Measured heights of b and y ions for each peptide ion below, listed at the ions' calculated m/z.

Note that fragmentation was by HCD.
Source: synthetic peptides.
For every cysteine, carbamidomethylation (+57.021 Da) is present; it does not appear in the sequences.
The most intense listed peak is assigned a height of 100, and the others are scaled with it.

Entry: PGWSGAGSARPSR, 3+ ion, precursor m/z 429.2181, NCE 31
mz 155.0815 intens 14 = b2
mz 175.1190 intens 15 = y1
mz 341.1608 intens 3 = b3
mz 359.2037 intens 9 = y3
mz 365.7014 intens 3 = y7^2
mz 401.2199 intens 3 = y8^2
mz 428.1928 intens 1 = b4
mz 429.7307 intens 23 = y9^2
mz 473.2467 intens 59 = y10^2
mz 556.2676 intens 2 = b12^2
mz 566.2863 intens 39 = y11^2
mz 594.7971 intens 100 = y12^2
mz 730.3954 intens 2 = y7
mz 858.4540 intens 2 = y9
mz 945.4861 intens 3 = y10

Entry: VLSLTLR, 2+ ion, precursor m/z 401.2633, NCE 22
mz 213.1598 intens 23 = b2
mz 300.1918 intens 3 = b3
mz 351.7291 intens 2 = y6^2
mz 389.2507 intens 6 = y3
mz 502.3347 intens 6 = y4
mz 589.3668 intens 100 = y5
mz 702.4509 intens 13 = y6

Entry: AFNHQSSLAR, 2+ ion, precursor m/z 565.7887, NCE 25
mz 175.1190 intens 19 = y1
mz 219.1128 intens 19 = b2
mz 246.1561 intens 5 = y2
mz 333.1557 intens 4 = b3
mz 399.7145 intens 60 = y7^2
mz 446.2722 intens 11 = y4
mz 456.7359 intens 100 = y8^2
mz 470.2146 intens 22 = b4
mz 530.2701 intens 33 = y9^2
mz 533.3042 intens 46 = y5
mz 598.2732 intens 25 = b5
mz 661.3628 intens 50 = y6
mz 798.4217 intens 36 = y7
mz 912.4646 intens 30 = y8
mz 956.4584 intens 5 = b9

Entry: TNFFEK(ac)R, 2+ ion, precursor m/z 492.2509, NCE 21
mz 175.1190 intens 6 = y1
mz 216.0979 intens 78 = b2
mz 311.1714 intens 1 = y4^2
mz 345.2245 intens 13 = y2
mz 363.1663 intens 25 = b3
mz 384.7056 intens 18 = y5^2
mz 441.7271 intens 9 = y6^2
mz 474.2671 intens 47 = y3
mz 510.2347 intens 3 = b4
mz 621.3355 intens 67 = y4
mz 639.2773 intens 1 = b5
mz 768.4039 intens 100 = y5
mz 882.4468 intens 4 = y6

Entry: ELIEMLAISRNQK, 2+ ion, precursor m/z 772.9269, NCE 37
mz 147.1128 intens 4 = y1
mz 243.1339 intens 100 = b2
mz 275.1714 intens 1 = y2
mz 356.2180 intens 21 = b3
mz 389.2143 intens 5 = y3
mz 408.7379 intens 3 = y7^2
mz 465.2800 intens 3 = y8^2
mz 485.2606 intens 15 = b4
mz 530.8002 intens 5 = y9^2
mz 545.3154 intens 7 = y4
mz 595.3215 intens 4 = y10^2
mz 616.3011 intens 8 = b5
mz 632.3475 intens 34 = y5
mz 651.8635 intens 3 = y11^2
mz 729.3851 intens 3 = b6
mz 745.4315 intens 35 = y6
mz 816.4686 intens 76 = y7
mz 929.5527 intens 54 = y8
mz 1060.5931 intens 43 = y9
mz 1189.6357 intens 47 = y10
mz 1270.6824 intens 1 = b11
mz 1302.7198 intens 12 = y11

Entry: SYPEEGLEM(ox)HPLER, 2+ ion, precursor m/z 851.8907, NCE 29
mz 175.1190 intens 5 = y1
mz 251.1026 intens 4 = b2
mz 304.1616 intens 2 = y2
mz 417.2456 intens 1 = y3
mz 514.2984 intens 20 = y4
mz 549.2740 intens 2 = y9^2
mz 613.7953 intens 6 = y10^2
mz 651.3573 intens 8 = y5
mz 678.3167 intens 2 = y11^2
mz 726.8430 intens 100 = y12^2
mz 798.3927 intens 6 = y6
mz 808.3747 intens 3 = y13^2
mz 927.4353 intens 8 = y7
mz 1040.5193 intens 3 = y8
mz 1097.5408 intens 11 = y9
mz 1189.4830 intens 2 = b10
mz 1226.5834 intens 7 = y10
mz 1355.6260 intens 4 = y11
mz 1452.6787 intens 8 = y12

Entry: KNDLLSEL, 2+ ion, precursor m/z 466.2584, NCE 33
mz 132.1019 intens 100 = y1
mz 261.1445 intens 3 = y2
mz 348.1765 intens 6 = y3
mz 358.1721 intens 13 = b3
mz 471.2562 intens 30 = b4
mz 584.3402 intens 23 = b5
mz 671.3723 intens 15 = b6
mz 800.4149 intens 16 = b7

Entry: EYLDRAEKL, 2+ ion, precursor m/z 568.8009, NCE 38
mz 132.1019 intens 17 = y1
mz 260.1969 intens 29 = y2
mz 293.1132 intens 23 = b2
mz 308.6925 intens 2 = y5^2
mz 366.2060 intens 3 = y6^2
mz 389.2395 intens 3 = y3
mz 422.7480 intens 3 = y7^2
mz 460.2766 intens 3 = y4
mz 503.2536 intens 13 = b8^2
mz 504.2797 intens 6 = y8^2
mz 616.3777 intens 29 = y5
mz 677.3253 intens 14 = b5
mz 731.4046 intens 69 = y6
mz 748.3624 intens 18 = b6
mz 844.4887 intens 100 = y7
mz 877.4050 intens 33 = b7
mz 1005.5000 intens 17 = b8
mz 1007.5520 intens 15 = y8

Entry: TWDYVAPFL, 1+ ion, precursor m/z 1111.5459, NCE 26
mz 279.1703 intens 15 = y2
mz 288.1343 intens 9 = b2
mz 376.2231 intens 100 = y3
mz 403.1612 intens 46 = b3
mz 447.2602 intens 82 = y4
mz 566.2245 intens 34 = b4
mz 665.2930 intens 32 = b5
mz 736.3301 intens 55 = b6
mz 980.4512 intens 7 = b8

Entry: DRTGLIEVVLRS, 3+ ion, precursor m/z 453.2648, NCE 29
mz 106.0499 intens 3 = y1
mz 237.6554 intens 10 = y4^2
mz 262.1510 intens 11 = y2
mz 287.1896 intens 5 = y5^2
mz 328.6899 intens 2 = b6^2
mz 375.2350 intens 48 = y3
mz 393.2112 intens 5 = b7^2
mz 430.2045 intens 6 = b4
mz 442.7455 intens 2 = b8^2
mz 474.3035 intens 76 = y4
mz 543.2885 intens 100 = b5
mz 573.3719 intens 61 = y5
mz 626.8723 intens 3 = b11^2
mz 656.3726 intens 50 = b6
mz 702.4145 intens 49 = y6
mz 785.4152 intens 52 = b7
mz 815.4985 intens 2 = y7
mz 884.4836 intens 11 = b8

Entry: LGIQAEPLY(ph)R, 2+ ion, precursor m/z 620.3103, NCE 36
mz 171.1128 intens 10 = b2
mz 175.1190 intens 15 = y1
mz 284.1969 intens 6 = b3
mz 412.2554 intens 2 = b4
mz 418.1486 intens 6 = y2
mz 531.2327 intens 5 = y3
mz 628.2855 intens 100 = y4
mz 757.3280 intens 14 = y5
mz 828.3652 intens 61 = y6
mz 956.4237 intens 1 = y7
mz 1069.5078 intens 2 = y8
mz 1126.5293 intens 6 = y9

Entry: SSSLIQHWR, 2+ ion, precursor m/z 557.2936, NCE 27
mz 175.0713 intens 16 = b2
mz 175.1190 intens 16 = y1
mz 262.1034 intens 21 = b3
mz 361.1983 intens 32 = y2
mz 370.2036 intens 16 = y5^2
mz 375.1874 intens 26 = b4
mz 426.7456 intens 21 = y6^2
mz 470.2616 intens 68 = y7^2
mz 488.2715 intens 11 = b5
mz 498.2572 intens 47 = y3
mz 513.7776 intens 26 = y8^2
mz 626.3157 intens 100 = y4
mz 739.3998 intens 79 = y5
mz 753.3890 intens 11 = b7
mz 852.4839 intens 21 = y6
mz 939.5159 intens 32 = y7

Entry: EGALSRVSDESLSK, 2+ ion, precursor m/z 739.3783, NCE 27
mz 147.1128 intens 33 = y1
mz 187.0713 intens 3 = b2
mz 234.1448 intens 100 = y2
mz 258.1085 intens 10 = b3
mz 347.2289 intens 16 = y3
mz 371.1925 intens 2 = b4
mz 434.2609 intens 36 = y4
mz 458.2245 intens 3 = b5
mz 522.7515 intens 5 = b10^2
mz 554.2856 intens 2 = y10^2
mz 563.3035 intens 77 = y5
mz 566.2675 intens 16 = b11^2
mz 610.8277 intens 5 = y11^2
mz 614.3256 intens 8 = b6
mz 622.8095 intens 4 = b12^2
mz 646.3463 intens 4 = y12^2
mz 666.3255 intens 11 = b13^2
mz 674.8570 intens 58 = y13^2
mz 678.3304 intens 5 = y6
mz 713.3940 intens 7 = b7
mz 765.3625 intens 9 = y7
mz 800.4261 intens 7 = b8
mz 864.4309 intens 7 = y8
mz 915.4531 intens 79 = b9
mz 1020.5320 intens 1 = y9
mz 1044.4956 intens 29 = b10
mz 1107.5641 intens 5 = y10
mz 1131.5277 intens 26 = b11
mz 1220.6481 intens 2 = y11
mz 1244.6117 intens 54 = b12
mz 1291.6852 intens 1 = y12
mz 1331.6438 intens 27 = b13